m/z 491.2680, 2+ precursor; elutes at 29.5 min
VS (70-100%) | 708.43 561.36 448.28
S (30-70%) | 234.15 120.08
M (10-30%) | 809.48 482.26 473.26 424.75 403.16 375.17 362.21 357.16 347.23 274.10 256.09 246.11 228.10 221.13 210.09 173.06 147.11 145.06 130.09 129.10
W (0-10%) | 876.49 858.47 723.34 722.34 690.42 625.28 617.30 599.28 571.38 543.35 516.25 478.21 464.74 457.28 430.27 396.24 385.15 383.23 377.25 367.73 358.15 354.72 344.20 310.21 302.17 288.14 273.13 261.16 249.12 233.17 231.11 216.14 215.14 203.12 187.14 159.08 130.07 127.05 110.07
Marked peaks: 120.08 (imm F); 129.10 (y1-H2O); 130.09 (y1-NH3); 145.06 (a2); 147.11 (y1); 159.08 (internal-GT); 173.06 (b2); 187.14 (internal-LT-CO); 215.14 (internal-LT); 216.14 (y2-H2O); 221.13 (internal-TF-CO); 231.11 (internal-TF-H2O); 233.17 (internal-FL-CO); 234.15 (y2); 246.11 (a3); 249.12 (internal-TF); 256.09 (b3-H2O); 261.16 (internal-FL); 274.10 (b3); 302.17 (internal-TLS); 344.20 (internal-TFL-H2O); 347.23 (y3); 354.72 (y6++); 362.21 (internal-TFL); 396.24 (y7-H2O++); 403.16 (b4-H2O); 424.75 (y8-H2O++); 430.27 (y4-H2O); 448.28 (y4); 482.26 (parent-H2O++); 516.25 (b5-H2O); 543.35 (y5-H2O); 561.36 (y5); 617.30 (b6-H2O); 690.42 (y6-H2O); 708.43 (y6); 809.48 (y7)
Proposed sequence: DGTFLTLSK - 99%
Modified residues: none | Monoisotopic mass: 980.5179 Da | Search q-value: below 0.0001 | Source protein: Small ribosomal subunit protein uS2 (rpsB, F0RC28) | Protein positions: 124-132 | Species: Cellulophaga lytica | Order not fixed by the main ion series: D1-G2

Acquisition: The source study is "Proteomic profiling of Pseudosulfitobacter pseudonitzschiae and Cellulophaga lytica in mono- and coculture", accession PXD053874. Organisms in this study: Cellulophaga lytica and Pseudosulfitobacter pseudonitzschiae. Proteins were digested with trypsin. Acquired on Orbitrap Exploris 480 with HCD.